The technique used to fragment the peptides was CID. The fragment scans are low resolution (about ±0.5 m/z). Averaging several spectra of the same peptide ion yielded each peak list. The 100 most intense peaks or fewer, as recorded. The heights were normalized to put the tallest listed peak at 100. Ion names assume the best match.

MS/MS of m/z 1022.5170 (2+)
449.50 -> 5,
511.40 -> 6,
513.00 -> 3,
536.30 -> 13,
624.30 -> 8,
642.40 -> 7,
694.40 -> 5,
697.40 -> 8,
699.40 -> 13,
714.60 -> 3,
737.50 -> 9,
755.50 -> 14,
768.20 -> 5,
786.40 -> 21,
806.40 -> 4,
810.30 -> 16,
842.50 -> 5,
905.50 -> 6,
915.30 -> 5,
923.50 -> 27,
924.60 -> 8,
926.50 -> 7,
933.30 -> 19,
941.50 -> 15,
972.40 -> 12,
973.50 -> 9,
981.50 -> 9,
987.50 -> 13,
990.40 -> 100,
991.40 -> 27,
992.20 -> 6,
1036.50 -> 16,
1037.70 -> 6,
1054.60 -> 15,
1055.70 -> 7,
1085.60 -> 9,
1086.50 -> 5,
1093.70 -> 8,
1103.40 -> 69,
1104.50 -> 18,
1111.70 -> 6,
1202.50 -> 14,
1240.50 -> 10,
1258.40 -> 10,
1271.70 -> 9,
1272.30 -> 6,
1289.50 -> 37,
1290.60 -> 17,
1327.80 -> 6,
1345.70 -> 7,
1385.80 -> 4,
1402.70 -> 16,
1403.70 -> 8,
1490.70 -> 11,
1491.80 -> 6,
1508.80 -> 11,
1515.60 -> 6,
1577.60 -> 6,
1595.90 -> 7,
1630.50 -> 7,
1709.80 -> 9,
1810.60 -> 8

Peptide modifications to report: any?
Yes. Mods: oxidation on M12.

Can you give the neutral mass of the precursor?
Applying (m/z − 1.00728) × 2 yields 2043.019 Da.

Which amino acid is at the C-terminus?
K, lysine.

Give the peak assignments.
{"536.30": "y5", "699.40": "y6 +Y", "786.40": "y7 +S", "933.30": "y8 +M(+15.99)", "990.40": "y9 +G", "1103.40": "y10 +L", "1202.50": "y11 +V", "1289.50": "y12 +S", "1402.70": "y13 +L", "1515.60": "y14 +I", "642.40": "b6", "755.50": "b7 +L", "842.50": "b8 +S", "941.50": "b9 +V", "1054.60": "b10 +L", "1111.70": "b11 +G", "1345.70": "b13 +M(+15.99)S", "1508.80": "b14 +Y", "1595.90": "b15 +S", "1709.80": "b16 +N", "768.20": "y7-H2O", "915.30": "y8-H2O", "1085.60": "y10-H2O", "1271.70": "y12-H2O", "1385.80": "y13-NH3", "511.40": "b5-H2O", "624.30": "b6-H2O", "737.50": "b7-H2O", "923.50": "b9-H2O", "1036.50": "b10-H2O", "1093.70": "b11-H2O", "1240.50": "b12-H2O", "1327.80": "b13-H2O", "1490.70": "b14-H2O", "1577.60": "b15-H2O", "972.40": "y9-H2O or y18²⁺", "924.60": "b9-H2O M+1", "991.40": "y9 M+1", "1055.70": "b10 M+1", "1104.50": "y10 M+1", "1290.60": "y12 M+1", "1403.70": "y13 M+1"}

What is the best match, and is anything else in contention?
TQLADILSVLGM(+15.99)SYSNTSK (confident)